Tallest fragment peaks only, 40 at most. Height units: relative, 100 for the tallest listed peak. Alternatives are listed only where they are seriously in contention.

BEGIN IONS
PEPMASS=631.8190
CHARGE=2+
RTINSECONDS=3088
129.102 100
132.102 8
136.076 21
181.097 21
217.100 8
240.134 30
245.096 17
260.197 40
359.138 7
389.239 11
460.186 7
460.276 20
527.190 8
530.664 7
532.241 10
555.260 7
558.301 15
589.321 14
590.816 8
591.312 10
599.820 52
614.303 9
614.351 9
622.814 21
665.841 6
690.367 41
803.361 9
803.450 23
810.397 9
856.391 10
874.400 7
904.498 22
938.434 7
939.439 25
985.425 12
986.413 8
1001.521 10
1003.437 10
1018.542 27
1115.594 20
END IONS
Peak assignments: y1 (132.102), y2 (260.197), y3 (389.239), y4 (460.276), y5 (589.321), y6 (690.367), y7 (803.450), y8 (904.498), y9 (1018.542), y10 (1115.594), y10²⁺ (558.301), b2 (245.096), b3 (359.138), b4 (460.186), b7 (803.361), b8 (874.400), b9 (1003.437), y9-NH3 (1001.521), b2-CH4SO (181.097), b5-H2O (555.260), b8-CH4SO (810.397), b8-H2O (856.391), b9-CH4SO (939.439), b9-H2O (985.425), b9-NH3 (986.413), a2 (217.100), precursor-CH4SO²⁺ (599.820), precursor-H2O²⁺ (622.814)
First choice: M[Oxidation]PNTLTEAEKL [0.99]
Mods: oxidation on M1
Molecular formula: C53H91N13O20S
Theoretical neutral mass: 1261.6224 Da
Precursor mass error: +0.8 ppm
Backbone bonds with an ion: 10 of 10
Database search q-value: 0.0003
From protein: Spectrin beta chain, non-erythrocytic 1 (SPTBN1, Q01082)
Position in protein: 1090-1100
Species: Homo sapiens
Measured neutral mass: 1261.623 Da
Order taken from the database: none

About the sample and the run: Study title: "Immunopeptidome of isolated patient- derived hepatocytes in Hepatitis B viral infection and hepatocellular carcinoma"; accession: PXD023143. The sample was sourced from Homo sapiens. The sample: extract: HLA-I bound peptides (immunoprecipitation). The workflow contained no protease digestion step. Instrument: Orbitrap Fusion Lumos (fragmentation by HCD).